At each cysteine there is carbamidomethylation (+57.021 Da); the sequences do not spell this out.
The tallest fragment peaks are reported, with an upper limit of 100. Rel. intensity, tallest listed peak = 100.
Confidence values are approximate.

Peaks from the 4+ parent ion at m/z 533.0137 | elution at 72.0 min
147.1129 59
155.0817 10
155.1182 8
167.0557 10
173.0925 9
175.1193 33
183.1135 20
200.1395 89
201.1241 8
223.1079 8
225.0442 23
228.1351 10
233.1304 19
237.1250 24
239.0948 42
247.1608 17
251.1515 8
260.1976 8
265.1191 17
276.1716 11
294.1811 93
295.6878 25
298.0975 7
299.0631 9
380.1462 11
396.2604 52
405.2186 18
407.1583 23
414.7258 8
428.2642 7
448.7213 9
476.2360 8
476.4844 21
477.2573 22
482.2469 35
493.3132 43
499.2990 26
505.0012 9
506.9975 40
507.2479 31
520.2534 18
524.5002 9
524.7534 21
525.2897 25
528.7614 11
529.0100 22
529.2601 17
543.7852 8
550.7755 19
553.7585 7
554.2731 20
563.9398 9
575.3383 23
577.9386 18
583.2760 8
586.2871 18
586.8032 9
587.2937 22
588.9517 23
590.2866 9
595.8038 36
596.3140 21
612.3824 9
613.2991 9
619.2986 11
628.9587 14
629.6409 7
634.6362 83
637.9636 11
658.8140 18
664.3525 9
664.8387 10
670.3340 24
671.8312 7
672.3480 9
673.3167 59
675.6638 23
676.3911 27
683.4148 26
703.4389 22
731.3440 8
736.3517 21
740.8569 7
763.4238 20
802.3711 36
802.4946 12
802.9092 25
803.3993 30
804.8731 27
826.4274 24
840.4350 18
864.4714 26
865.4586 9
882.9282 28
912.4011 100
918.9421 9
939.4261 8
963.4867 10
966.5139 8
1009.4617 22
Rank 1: NLHCALRPLDHESYEFK - 99%
Formula: C94H141N27O28S | Calculated mass: 2128.0160 Da | Error: +4.5 ppm | Protein match: Poly [ADP-ribose] polymerase 2 (PARP2, Q9UGN5) | Residues the ladder does not order: N1-L2, A5-R7, P8-D10, Y14-E15
Peak annotations: y1 (147.1129) | a2 (200.1395) | b2 (228.1351) | y2-H2O (276.1716) | y2 (294.1811) | int. ESY (380.1462) | y3-H2O (405.2186) | precursor-NH3++++ (528.7614) | precursor-NH3++++ 13C (529.0100) | precursor-NH3++++ 13C2 (529.2601) | y4 (586.2871) | b10-H2O++ (586.8032) | b10-NH3++ (587.2937) | y14+++ (588.9517) | b10++ (595.8038) | y15+++ (634.6362) | y5 (673.3167) | y6 (802.3711) | y13++ (802.9092) | b7 (865.4586) | y14++ (882.9282) | y7 (939.4261)

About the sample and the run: The sample analysed here came from Homo sapiens. Sample details: strain: HEK293T; material: cells. Enzyme used for proteolysis: trypsin. Fragmentation = HCD.